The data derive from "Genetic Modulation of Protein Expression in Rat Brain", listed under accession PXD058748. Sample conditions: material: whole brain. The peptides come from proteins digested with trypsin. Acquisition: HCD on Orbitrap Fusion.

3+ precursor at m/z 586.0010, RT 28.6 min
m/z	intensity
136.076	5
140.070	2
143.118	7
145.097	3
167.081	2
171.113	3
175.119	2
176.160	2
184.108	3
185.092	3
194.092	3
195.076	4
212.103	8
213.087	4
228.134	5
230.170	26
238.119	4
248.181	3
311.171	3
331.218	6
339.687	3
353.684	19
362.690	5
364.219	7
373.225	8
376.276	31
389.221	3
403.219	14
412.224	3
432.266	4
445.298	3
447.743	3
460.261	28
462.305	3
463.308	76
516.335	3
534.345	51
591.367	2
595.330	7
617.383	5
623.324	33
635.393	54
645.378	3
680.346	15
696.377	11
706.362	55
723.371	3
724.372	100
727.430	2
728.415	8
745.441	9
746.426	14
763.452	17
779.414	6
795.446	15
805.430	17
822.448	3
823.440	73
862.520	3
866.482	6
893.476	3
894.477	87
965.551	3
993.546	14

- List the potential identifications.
  (+229.16)-TEYTVAVQTASK(+229.16), 0.99

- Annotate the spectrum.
  136.08 Y immonium, 143.12 int. VA-28, 171.11 int. VA, 228.13 int. VQ, 230.17 intact tag, 331.22 b1, 373.23 y5-18^2, 376.28 y1, 432.27 a2, 445.30 y2-18, 460.26 b2, 463.31 y2, 516.34 y3-18, 534.35 y3, 595.33 a3, 617.38 y4-18, 623.32 b3, 635.39 y4, 696.38 a4, 706.36 b4-18, 724.37 b4, 745.44 y5-18, 746.43 y5-17, 763.45 y5, 795.45 a5, 805.43 b5-18, 823.44 b5, 862.52 y6, 866.48 a6, 894.48 b6, 965.55 a7, 993.55 b7

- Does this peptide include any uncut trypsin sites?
  No site was missed.